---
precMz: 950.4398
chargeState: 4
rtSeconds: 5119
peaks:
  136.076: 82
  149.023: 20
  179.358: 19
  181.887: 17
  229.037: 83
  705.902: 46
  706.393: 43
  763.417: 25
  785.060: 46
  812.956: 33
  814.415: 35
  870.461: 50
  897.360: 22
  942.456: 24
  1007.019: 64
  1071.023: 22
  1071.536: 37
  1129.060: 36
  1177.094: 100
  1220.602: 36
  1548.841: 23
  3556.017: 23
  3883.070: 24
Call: YSPYSSSSSSYYSPDGALC(cam)DVDAYGTVQLRPLHR
Assignment confidence: weak
Matched peaks: 705.902: y12²⁺, 763.417: y13²⁺, 812.956: y14²⁺, 870.461: y15²⁺, 1007.019: y17²⁺, 1177.094: y21²⁺, 785.060: y21³⁺, 1220.602: y22²⁺, 136.076: Y immonium

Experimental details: Sampled organism(s): Homo sapiens. The sample: material: frontal cortex; clinical group: Alzheimer's disease. Cleavage enzyme: trypsin. Instrument: Orbitrap Eclipse (fragmentation by HCD).